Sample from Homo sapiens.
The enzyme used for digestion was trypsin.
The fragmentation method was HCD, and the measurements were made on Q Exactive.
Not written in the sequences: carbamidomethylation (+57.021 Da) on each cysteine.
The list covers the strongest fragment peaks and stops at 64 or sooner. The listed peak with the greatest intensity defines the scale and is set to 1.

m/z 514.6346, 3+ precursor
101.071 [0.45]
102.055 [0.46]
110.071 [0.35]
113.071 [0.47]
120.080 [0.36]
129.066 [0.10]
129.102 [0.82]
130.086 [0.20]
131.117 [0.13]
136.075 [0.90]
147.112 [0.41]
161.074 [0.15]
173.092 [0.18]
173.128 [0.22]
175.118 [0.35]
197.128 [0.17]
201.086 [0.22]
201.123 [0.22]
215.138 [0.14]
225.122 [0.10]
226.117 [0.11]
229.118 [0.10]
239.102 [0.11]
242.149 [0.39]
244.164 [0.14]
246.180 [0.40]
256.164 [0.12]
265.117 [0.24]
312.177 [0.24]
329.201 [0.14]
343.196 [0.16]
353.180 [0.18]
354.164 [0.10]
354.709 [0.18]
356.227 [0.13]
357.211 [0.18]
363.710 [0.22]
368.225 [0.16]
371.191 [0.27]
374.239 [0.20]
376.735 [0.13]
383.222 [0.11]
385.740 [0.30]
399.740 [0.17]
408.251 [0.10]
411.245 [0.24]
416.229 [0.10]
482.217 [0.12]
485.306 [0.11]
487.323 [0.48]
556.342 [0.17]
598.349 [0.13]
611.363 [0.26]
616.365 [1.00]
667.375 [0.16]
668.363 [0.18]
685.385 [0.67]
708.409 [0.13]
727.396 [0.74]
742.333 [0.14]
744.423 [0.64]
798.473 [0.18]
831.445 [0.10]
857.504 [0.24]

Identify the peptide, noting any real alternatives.
KKVEAQ(+0.98)LQELQVK
ID confidence: 99%
Close rivals: -

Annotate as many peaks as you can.
101.07 Imm-Q, 102.06 Imm-E, 129.10 b2 2+, 130.09 y1-NH3, 147.11 y1, 173.09 internal EA-CO, 201.09 internal EA, 201.12 internal VE-CO, 229.12 internal VE, 242.15 internal LQ, 244.16 y4 2+, 246.18 y2, 343.20 b6 2+, 356.23 y3-H2O, 357.21 y3-NH3, 363.71 y6-H2O 2+, 371.19 internal Q(+0.98)LQ, 374.24 y3, 399.74 b7 2+, 485.31 b4, 487.32 y4, 556.34 b5, 598.35 y5-H2O, 616.37 y5, 667.38 b6-H2O, 668.36 b6-NH3, 685.39 b6, 727.40 y6-NH3, 744.42 y6, 798.47 b7, 857.50 y7

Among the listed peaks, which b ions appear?
b2, b4, b5, b6 and b7.

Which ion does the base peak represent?
Ion: y5. m/z: 616.365. Corresponds to the last 5 residues (ELQVK), charge 1+.